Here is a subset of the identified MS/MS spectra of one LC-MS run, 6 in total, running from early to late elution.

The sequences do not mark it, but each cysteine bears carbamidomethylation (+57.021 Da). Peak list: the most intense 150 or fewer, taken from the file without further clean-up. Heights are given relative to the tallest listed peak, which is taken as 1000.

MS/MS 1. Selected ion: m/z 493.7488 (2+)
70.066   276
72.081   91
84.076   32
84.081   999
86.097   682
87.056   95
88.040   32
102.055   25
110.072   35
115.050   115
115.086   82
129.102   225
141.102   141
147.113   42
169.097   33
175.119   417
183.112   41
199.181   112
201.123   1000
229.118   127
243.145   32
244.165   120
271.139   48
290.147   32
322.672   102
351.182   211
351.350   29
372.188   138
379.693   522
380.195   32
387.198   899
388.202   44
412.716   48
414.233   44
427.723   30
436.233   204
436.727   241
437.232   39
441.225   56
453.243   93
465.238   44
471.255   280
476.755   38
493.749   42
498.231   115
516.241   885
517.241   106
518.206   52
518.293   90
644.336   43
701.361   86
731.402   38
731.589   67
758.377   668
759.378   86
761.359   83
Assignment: DLK(gg)EPDR, 0.99
PTMs: a diglycine remnant of ubiquitin on K3
Mass error: +0.2 ppm
Protein's organism: Mus musculus
Peak assignments: 70.066 Imm-P, 86.097 Imm-L/I, 88.040 a1, 102.055 Imm-E, 175.119 y1, 201.123 a2, 229.118 b2, 290.147 y2, 372.188 K(gg)E internal, 379.693 y5^2+, 380.195 y5^2+ 13C, 387.198 y3, 388.202 y3 13C, 427.723 y6-17^2+, 436.233 y6^2+, 453.243 b3-18, 471.255 b3, 493.749 prec^2+, 498.231 y4-18, 516.241 y4, 517.241 y4 13C, 758.377 y5, 759.378 y5 13C

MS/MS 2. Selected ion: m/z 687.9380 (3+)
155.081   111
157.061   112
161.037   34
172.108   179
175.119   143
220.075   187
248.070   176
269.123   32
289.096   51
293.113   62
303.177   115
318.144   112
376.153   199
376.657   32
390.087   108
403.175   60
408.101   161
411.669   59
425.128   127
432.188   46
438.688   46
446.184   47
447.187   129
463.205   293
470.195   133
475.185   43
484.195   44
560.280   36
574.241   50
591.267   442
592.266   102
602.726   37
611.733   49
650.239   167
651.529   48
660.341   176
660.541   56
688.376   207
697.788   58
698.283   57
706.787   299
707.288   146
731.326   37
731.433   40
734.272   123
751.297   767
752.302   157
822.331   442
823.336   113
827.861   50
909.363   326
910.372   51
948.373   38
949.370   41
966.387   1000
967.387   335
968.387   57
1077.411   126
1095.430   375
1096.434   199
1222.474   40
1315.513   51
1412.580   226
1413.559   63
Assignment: CSCK(gg)PGYEGSACQCQR, 0.99
PTMs: a diglycine remnant of ubiquitin on K4
Mass error: +0.0 ppm
Protein's organism: Mus musculus
Peak assignments: 155.081 PG internal, 175.119 y1, 220.075 a2, 248.070 b2, 289.096 CQ internal, 293.113 YE internal, 303.177 y2, 318.144 PGY internal, 376.153 y5^2+, 376.657 y5^2+ 13C, 390.087 b3-18, 403.175 CK(gg) internal, 408.101 b3, 411.669 y6^2+, 446.184 y3-17, 447.187 PGYE internal, 463.205 y3, 475.185 b7-18^2+, 484.195 b7^2+, 560.280 K(gg)PGY internal, 574.241 y4-17, 591.267 y4, 592.266 y4 13C, 611.733 b10-18^2+, 650.239 b4, 697.788 y12-18^2+, 706.787 y12^2+, 707.288 y12^2+ 13C, 734.272 y5-17, 751.297 y5, 752.302 y5 13C, 822.331 y6, 823.336 y6 13C, 827.861 y13^2+, 909.363 y7, 910.372 y7 13C, 948.373 y8-18, 949.370 b7-18, 966.387 y8, 967.387 y8 13C, 968.387 y8 13C2, 1077.411 y9-18, 1095.430 y9, 1096.434 y9 13C, 1315.513 y11, 1412.580 y12

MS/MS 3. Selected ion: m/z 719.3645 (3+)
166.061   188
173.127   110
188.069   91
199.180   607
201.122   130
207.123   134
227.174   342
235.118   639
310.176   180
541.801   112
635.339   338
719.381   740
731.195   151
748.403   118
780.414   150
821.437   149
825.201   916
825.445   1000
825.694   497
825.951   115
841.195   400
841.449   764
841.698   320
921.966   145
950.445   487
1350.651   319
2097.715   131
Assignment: ILESSLYSAK(gg)GEEPVEYK, 0.90
PTMs: a diglycine remnant of ubiquitin on K10
Mass error: +1.5 ppm
Protein's organism: Mus musculus
Peak assignments: 199.180 a2, 227.174 b2, 310.176 y2, 635.339 y5, 950.445 y8, 1350.651 y11

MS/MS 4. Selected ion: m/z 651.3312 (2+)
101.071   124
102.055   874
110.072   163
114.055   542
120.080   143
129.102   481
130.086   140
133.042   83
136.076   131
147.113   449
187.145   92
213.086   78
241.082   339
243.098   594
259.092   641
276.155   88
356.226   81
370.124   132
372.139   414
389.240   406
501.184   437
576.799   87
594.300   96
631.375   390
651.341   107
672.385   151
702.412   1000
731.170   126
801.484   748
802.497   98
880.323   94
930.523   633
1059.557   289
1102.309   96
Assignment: (ac)-AEEEVAK(gg)LEK, 0.99
PTMs: acetylation on the N-terminus and a diglycine remnant of ubiquitin on K7
Mass error: -2.5 ppm
Protein's organism: Mus musculus
Peak assignments: 102.055 Imm-E, 114.055 b1, 129.102 y1-18, 130.086 y1-17, 147.113 y1, 241.082 EE-18 internal, 243.098 b2, 259.092 EE internal, 276.155 y2, 356.226 K(gg)L internal, 372.139 b3, 389.240 y3, 501.184 b4, 631.375 y4, 702.412 y5, 801.484 y6, 930.523 y7, 1059.557 y8

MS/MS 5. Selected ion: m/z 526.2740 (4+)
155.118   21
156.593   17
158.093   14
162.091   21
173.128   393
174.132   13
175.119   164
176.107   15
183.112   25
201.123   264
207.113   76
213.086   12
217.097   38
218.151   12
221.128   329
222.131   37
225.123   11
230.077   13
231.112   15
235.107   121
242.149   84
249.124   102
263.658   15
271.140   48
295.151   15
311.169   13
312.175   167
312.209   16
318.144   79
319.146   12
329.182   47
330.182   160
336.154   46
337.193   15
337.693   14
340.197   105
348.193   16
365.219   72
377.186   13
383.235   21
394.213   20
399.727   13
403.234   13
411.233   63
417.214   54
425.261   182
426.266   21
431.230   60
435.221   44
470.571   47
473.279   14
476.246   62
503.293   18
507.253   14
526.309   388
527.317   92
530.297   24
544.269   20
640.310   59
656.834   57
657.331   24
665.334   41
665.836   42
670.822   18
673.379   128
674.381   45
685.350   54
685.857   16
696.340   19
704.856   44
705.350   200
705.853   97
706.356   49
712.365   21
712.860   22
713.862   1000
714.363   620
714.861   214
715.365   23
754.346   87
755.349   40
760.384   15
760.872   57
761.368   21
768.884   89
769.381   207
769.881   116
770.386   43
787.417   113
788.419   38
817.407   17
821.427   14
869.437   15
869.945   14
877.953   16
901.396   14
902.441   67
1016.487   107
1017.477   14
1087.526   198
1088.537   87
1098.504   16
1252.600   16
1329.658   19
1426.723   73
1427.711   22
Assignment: VTFSLQPK(gg)ANDNFTIHR, 0.99
PTMs: a diglycine remnant of ubiquitin on K8
Mass error: -1.7 ppm
Protein's organism: Mus musculus
Peak assignments: 156.593 y2^2+, 158.093 y1-17, 173.128 a2, 174.132 a2 13C, 175.119 y1, 176.107 y4^3+, 183.112 b2-18, 201.123 b2, 207.113 FS-28 internal, 217.097 FS-18 internal, 221.128 TF-28 internal, 222.131 TF-28 internal 13C, 230.077 ND internal, 231.112 TF-18 internal, 235.107 FS internal, 242.149 LQ internal, 249.124 TF internal, 263.658 y4^2+, 295.151 y2-17, 311.169 SLQ-18 internal, 312.175 y2, 318.144 TFS-18 internal, 319.146 TFS-18 internal 13C, 329.182 SLQ internal, 330.182 b3-18, 336.154 TFS internal, 337.193 y5^2+, 340.197 PK(gg) internal, 348.193 b3, 394.213 y6^2+, 411.233 PK(gg)A internal, 417.214 b4-18, 425.261 y3, 426.266 y3 13C, 435.221 b4, 476.246 y11^3+, 530.297 b5-18, 544.269 y9^2+, 656.834 y10-17^2+, 657.331 y10-17^2+ 13C, 665.334 y10^2+, 665.836 y10^2+ 13C, 673.379 y5, 674.381 y5 13C, 704.856 y11-18^2+, 705.350 y11-17^2+, 705.853 y11-17^2+ 13C, 706.356 y11-17^2+ 13C2, 713.862 y11^2+, 714.363 y11^2+ 13C, 714.861 y11^2+ 13C2, 715.365 y11^2+ 13C3, 754.346 PK(gg)ANDN internal, 755.349 PK(gg)ANDN internal 13C, 768.884 y12-18^2+, 769.381 y12-17^2+, 769.881 y12-17^2+ 13C, 770.386 y12-17^2+ 13C2, 787.417 y6, 788.419 y6 13C, 869.437 y14-17^2+, 869.945 y14-17^2+ 13C, 877.953 y14^2+, 902.441 y7, 1016.487 y8, 1087.526 y9, 1088.537 y9 13C, 1329.658 y10, 1426.723 y11

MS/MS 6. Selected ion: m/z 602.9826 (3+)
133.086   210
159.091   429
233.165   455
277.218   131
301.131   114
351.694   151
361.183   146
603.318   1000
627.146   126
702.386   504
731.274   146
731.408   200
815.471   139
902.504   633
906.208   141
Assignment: FLWNCALSIVK(gg)EGR, 0.90
PTMs: a diglycine remnant of ubiquitin on K11
Mass error: +0.7 ppm
Protein's organism: Mus musculus
Peak assignments: 159.091 Imm-W, 233.165 a2, 301.131 WN internal, 351.694 y5^2+, 361.183 y3, 702.386 y5, 815.471 y6, 902.504 y7

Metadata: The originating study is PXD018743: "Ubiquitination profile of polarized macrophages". The sample derives from Mus musculus. Conditions of this sample: material: macrophages; treatment: vehicle (PBS); extract: K-ε-GG ubiquitin remnant peptide enrichment. Proteolytic enzyme: trypsin. Acquired on Q Exactive with HCD.